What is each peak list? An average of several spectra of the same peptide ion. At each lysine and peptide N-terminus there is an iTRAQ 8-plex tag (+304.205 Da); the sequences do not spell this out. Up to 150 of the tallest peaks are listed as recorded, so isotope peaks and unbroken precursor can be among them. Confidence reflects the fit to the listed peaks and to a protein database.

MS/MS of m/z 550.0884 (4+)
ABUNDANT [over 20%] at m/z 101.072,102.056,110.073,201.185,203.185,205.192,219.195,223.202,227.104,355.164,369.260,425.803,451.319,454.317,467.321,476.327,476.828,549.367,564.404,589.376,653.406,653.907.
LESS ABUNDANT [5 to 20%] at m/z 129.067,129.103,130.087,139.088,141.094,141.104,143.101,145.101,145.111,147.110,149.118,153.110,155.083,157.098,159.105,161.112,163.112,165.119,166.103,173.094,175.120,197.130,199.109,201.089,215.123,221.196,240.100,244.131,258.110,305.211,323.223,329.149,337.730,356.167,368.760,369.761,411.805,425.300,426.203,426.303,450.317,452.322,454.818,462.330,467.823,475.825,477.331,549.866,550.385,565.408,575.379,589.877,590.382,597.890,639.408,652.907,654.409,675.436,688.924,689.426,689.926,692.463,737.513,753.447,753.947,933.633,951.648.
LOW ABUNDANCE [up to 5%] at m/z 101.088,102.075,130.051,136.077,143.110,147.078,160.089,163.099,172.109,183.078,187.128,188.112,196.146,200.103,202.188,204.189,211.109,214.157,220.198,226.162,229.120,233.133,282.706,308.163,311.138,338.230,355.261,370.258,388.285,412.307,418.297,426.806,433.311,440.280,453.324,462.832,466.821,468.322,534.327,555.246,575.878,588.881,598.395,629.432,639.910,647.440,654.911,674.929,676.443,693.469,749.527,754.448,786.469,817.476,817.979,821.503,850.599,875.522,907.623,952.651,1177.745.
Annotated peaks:
* 101.072 = imm Q
* 102.056 = imm E
* 102.075 = imm Q iso1
* 226.162 = y1^2
* 282.706 = y2^2
* 305.211 = whole tag
* 311.138 = internal EQA-18
* 329.149 = internal EQA
* 355.164 = internal PEQ
* 356.167 = internal PEQ iso1
* 369.260 = b1^2
* 369.761 = b1^2 iso1
* 370.258 = b1^2 iso2
* 425.803 = b2^2
* 426.203 = internal PEQA
* 426.303 = b2^2 iso1
* 426.806 = b2^2 iso2
* 433.311 = y1-18
* 451.319 = y1
* 452.322 = y1 iso1
* 453.324 = y1 iso2
* 467.321 = b3-18^2
* 467.823 = b3-18^2 iso1
* 468.322 = b3-18^2 iso2
* 476.327 = b3^2
* 476.828 = b3^2 iso1
* 477.331 = b3^2 iso2
* 555.246 = internal PEQAE
* 564.404 = y2
* 565.408 = y2 iso1
* 589.376 = b5^2
* 589.877 = b5^2 iso1
* 590.382 = b5^2 iso2
* 653.406 = b6^2
* 653.907 = b6^2 iso1
* 654.409 = b6^2 iso2
* 654.911 = b6^2 iso3
* 675.436 = y3-17
* 676.443 = y3-17 iso1
* 688.924 = b7^2
* 689.426 = b7^2 iso1
* 689.926 = b7^2 iso2
* 692.463 = y3
* 693.469 = y3 iso1
* 737.513 = b1
* 753.447 = b8^2
* 753.947 = b8^2 iso1
* 754.448 = b8^2 iso2
* 817.476 = b9^2
* 817.979 = b9^2 iso1
* 821.503 = y4
* 850.599 = b2
* 875.522 = y5-17
* 933.633 = b3-18
* 951.648 = b3
* 952.651 = b3 iso1
* 1177.745 = b5
Likeliest peptide: KLTPEQAEQIK (99%)
Mods: only the fixed ones | Formula: C77[13C]21H169N24[15N]3O28 | Matched intensity: 51%

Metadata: Source species: Escherichia coli. Acquired with HCD fragmentation.